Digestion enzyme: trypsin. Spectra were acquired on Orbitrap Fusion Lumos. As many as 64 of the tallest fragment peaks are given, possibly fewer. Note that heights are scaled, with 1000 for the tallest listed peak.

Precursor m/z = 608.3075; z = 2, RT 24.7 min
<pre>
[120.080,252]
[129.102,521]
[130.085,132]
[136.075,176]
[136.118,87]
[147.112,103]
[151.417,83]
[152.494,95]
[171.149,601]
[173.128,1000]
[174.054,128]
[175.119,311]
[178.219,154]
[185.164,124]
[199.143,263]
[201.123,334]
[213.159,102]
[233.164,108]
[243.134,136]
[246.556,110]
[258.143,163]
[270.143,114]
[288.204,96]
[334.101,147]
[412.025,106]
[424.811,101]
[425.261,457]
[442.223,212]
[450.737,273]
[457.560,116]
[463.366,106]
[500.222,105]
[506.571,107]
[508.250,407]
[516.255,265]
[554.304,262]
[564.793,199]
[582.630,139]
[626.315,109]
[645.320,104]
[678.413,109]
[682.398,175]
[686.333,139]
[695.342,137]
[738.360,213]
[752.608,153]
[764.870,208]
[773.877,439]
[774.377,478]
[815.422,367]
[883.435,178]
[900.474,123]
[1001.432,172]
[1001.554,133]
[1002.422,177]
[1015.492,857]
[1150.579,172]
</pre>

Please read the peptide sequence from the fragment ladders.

In neutral form, the 2+ precursor at m/z 608.3075 has a mass of 1214.600 Da.

y ladder (C-terminus first), start = water + proton (19.018):
y1 175.119: +156.101 = R
y2 288.204: +113.085 = L/I
y3 425.261: +137.057 = H
y4 554.304: +129.043 = E
y5 682.398: +128.094 = K
y ion 900.474: +218.076 = possibly A + M(+15.99), or M + S (order not shown)
y ion 1015.492: +115.018 = D
The gap from the last y ion to the whole peptide (MH+) is 200.12, which corresponds to possibly L/I + S, or T + V (order not shown)

So far the sequence reads [200.12]D[218.076]KEHLR, with masses in place of the unread parts. L = Leu or Ile.

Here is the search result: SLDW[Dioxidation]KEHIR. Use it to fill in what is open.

- SL: calculated 200.116, observed 200.12
- W[Dioxidation]: calculated 218.069, observed 218.076
Total: 1214.604 Da calculated, 1214.600 Da from the precursor.

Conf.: very likely
Peaks accounted for: 173.128 -> a2; 175.119 -> y1; 201.123 -> b2; 288.204 -> y2; 425.261 -> y3; 442.223 -> y6-NH3(2+); 450.737 -> y6(2+); 508.250 -> y7(2+); 554.304 -> y4; 564.793 -> y8(2+); 682.398 -> y5; 883.435 -> y6-NH3; 900.474 -> y6; 1015.492 -> y7